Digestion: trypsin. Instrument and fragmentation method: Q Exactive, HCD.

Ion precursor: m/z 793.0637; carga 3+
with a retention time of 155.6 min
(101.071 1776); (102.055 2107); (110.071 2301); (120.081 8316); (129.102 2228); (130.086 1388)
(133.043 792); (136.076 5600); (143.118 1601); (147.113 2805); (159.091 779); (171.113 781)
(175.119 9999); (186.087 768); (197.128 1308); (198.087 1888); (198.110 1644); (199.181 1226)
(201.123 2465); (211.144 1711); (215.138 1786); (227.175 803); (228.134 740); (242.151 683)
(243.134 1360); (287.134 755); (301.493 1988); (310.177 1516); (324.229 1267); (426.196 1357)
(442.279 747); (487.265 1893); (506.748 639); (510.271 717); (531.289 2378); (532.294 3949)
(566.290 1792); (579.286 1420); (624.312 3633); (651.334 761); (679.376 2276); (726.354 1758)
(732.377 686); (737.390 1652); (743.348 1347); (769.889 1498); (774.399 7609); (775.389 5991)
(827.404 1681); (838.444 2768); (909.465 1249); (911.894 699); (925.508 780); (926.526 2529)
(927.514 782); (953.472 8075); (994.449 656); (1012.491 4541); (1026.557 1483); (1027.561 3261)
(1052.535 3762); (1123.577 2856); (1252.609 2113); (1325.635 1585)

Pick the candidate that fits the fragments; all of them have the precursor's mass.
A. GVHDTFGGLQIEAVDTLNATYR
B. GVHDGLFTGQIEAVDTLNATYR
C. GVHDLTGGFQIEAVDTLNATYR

Pick B, GVHDGLFTGQIEAVDTLNATYR.

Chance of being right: 99%
Marked peaks: 175.12 y1, 120.08 F immonium, 953.47 y8, 136.08 Y immonium, 1012.49 b10, 1052.54 y9, 624.31 y5, 1123.58 y10, 838.44 y7, 110.07 H immonium, 129.10 a2, 1252.61 y11, 102.06 E immonium, 215.14 int. TL, 101.07 Q immonium, 726.35 b7, 827.40 b8, 737.39 y6, 143.12 int. GL-CO, 1325.64 b13, 579.29 b6, 243.13 int. IE, 197.13 int. TL-H2O, 171.11 int. GL, 186.09 int. GQ, 287.13 int. TGQ, 228.13 int. LN, 510.27 y4, 242.15 int. QI, 506.75 b10++